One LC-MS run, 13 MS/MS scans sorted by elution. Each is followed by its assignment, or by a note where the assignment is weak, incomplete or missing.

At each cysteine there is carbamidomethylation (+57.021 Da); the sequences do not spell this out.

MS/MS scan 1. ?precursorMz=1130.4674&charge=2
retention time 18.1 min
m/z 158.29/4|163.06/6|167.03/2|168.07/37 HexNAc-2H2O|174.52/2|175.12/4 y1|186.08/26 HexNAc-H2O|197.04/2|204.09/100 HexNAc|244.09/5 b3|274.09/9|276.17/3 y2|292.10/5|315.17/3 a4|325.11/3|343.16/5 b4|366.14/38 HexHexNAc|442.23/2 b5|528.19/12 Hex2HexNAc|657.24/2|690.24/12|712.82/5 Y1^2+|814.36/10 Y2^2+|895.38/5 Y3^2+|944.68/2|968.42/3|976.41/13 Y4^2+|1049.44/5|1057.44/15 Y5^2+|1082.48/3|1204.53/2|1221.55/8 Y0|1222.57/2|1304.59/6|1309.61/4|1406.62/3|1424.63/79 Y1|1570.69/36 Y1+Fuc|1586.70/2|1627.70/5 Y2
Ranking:
1) DAGVVCTNETR plus an N-glycan near 1038 Da; its composition is open	fairly confident, 90%

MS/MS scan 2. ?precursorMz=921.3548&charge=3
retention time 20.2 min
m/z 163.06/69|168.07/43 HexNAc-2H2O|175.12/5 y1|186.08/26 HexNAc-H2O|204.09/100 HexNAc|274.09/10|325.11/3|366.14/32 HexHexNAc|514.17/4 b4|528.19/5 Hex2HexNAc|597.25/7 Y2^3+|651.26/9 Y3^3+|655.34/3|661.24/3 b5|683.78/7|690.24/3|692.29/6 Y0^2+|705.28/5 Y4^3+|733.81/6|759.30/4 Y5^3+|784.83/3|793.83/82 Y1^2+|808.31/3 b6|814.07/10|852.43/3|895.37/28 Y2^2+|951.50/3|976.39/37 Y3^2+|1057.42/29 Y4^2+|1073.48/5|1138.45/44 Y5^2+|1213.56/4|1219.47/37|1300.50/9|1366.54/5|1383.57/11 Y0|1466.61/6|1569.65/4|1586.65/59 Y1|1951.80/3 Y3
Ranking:
1) SECHFFNGTER plus an N-glycan near 1378 Da; its composition is open	fairly confident, 90%

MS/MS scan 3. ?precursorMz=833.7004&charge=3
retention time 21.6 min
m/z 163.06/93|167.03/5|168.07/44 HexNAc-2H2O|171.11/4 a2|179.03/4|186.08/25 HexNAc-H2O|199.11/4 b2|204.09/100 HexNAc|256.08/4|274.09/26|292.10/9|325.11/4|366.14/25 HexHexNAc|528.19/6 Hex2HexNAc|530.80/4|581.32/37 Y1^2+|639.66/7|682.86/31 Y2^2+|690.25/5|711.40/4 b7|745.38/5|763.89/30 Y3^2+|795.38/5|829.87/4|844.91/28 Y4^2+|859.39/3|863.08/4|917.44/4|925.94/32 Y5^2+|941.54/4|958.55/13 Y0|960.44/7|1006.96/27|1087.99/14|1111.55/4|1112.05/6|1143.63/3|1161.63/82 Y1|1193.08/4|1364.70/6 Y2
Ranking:
1) TPLTANITK with an N-glycan of about 1541 Da, composition not settled	fairly confident, 90%

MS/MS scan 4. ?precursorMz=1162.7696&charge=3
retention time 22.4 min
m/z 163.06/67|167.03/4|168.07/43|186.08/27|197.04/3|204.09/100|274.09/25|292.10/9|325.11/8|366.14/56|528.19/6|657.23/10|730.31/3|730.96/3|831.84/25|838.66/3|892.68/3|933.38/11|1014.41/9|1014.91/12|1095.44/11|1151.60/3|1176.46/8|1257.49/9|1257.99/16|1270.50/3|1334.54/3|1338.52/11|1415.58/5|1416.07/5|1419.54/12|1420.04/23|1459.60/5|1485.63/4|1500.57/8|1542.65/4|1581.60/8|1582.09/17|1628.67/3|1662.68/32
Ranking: unassigned

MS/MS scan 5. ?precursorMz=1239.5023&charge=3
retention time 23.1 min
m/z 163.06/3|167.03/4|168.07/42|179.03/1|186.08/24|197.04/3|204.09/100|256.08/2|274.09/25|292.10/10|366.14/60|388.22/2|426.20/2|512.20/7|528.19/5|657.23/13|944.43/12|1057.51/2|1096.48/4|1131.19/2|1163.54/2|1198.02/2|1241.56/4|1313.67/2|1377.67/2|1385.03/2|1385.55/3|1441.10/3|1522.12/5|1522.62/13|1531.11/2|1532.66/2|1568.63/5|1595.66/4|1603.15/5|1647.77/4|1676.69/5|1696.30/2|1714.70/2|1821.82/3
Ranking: no peptide assigned

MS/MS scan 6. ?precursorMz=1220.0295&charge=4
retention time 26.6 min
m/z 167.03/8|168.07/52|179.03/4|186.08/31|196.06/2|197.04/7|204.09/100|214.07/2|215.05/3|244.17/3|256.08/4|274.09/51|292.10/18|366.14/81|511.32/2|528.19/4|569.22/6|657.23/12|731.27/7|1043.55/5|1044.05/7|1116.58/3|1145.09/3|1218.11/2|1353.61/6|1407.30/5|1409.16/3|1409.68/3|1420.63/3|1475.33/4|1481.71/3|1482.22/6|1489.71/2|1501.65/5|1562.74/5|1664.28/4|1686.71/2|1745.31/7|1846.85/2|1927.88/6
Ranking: not identified

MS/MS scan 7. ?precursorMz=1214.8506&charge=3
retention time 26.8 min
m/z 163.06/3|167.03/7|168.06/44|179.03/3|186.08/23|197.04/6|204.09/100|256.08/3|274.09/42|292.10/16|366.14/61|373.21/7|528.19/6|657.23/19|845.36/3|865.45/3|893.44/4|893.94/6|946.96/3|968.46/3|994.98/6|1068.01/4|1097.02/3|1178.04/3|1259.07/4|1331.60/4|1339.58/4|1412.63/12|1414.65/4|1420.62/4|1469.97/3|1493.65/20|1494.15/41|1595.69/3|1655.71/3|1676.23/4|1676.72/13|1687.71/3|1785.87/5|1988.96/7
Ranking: unknown

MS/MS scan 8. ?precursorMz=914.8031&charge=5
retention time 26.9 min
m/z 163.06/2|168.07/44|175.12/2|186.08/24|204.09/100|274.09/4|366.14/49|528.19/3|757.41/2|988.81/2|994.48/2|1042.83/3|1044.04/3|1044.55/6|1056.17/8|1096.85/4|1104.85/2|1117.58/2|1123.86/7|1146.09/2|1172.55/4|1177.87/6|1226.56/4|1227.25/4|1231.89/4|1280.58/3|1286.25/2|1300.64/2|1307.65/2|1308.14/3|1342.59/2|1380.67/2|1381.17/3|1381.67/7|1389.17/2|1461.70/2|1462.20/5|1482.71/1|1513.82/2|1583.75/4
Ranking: none found

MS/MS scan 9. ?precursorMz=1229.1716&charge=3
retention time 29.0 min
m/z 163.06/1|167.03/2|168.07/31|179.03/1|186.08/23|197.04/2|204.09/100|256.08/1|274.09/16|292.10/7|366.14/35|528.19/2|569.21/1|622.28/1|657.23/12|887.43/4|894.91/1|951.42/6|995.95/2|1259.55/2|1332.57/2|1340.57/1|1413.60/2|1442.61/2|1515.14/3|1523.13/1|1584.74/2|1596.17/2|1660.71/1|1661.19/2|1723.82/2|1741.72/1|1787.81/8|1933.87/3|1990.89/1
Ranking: unassigned

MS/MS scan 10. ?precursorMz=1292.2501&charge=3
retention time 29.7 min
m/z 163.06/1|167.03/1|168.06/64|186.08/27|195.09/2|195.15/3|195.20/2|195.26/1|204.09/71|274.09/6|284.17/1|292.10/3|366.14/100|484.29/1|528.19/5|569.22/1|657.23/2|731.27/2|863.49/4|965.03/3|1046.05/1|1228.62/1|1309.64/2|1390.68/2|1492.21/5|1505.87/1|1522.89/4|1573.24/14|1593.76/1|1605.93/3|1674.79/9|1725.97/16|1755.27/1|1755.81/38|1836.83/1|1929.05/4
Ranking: no reliable match

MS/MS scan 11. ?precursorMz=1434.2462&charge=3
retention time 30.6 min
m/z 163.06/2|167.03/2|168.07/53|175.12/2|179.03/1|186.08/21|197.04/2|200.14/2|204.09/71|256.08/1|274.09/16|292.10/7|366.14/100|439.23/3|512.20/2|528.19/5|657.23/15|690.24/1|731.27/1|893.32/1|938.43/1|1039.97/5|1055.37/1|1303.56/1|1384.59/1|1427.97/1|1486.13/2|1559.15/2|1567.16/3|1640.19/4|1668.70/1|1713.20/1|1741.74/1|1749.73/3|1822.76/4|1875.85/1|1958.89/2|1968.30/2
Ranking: unidentified

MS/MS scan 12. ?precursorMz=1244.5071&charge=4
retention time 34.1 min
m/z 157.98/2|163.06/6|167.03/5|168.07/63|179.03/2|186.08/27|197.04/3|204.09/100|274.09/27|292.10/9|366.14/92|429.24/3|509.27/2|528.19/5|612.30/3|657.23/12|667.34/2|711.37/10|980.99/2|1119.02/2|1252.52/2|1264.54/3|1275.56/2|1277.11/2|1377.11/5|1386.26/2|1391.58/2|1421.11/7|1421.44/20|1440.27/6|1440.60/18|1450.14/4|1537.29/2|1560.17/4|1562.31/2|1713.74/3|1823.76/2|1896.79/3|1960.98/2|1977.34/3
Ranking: unknown

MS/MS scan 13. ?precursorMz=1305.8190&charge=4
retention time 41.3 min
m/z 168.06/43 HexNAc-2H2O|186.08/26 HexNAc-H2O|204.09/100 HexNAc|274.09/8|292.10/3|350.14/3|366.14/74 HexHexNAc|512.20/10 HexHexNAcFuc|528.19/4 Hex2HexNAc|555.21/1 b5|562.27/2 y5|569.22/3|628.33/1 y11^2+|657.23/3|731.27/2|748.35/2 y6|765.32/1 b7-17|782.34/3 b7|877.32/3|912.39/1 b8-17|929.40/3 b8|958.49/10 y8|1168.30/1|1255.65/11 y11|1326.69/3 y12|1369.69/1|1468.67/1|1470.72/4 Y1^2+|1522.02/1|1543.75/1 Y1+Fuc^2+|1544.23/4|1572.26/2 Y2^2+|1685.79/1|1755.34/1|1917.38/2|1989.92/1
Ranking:
1) NPNNDQVFPNGTLAPSIPIWGGSWR carrying about 2483 Da of N-glycan of unsettled composition	fairly confident, 90%

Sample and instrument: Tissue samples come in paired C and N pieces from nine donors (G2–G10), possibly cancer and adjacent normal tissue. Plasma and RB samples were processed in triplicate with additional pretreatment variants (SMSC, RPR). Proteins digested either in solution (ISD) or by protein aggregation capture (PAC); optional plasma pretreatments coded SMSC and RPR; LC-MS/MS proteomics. Proteolysis: trypsin. Fragmentation used: HCD.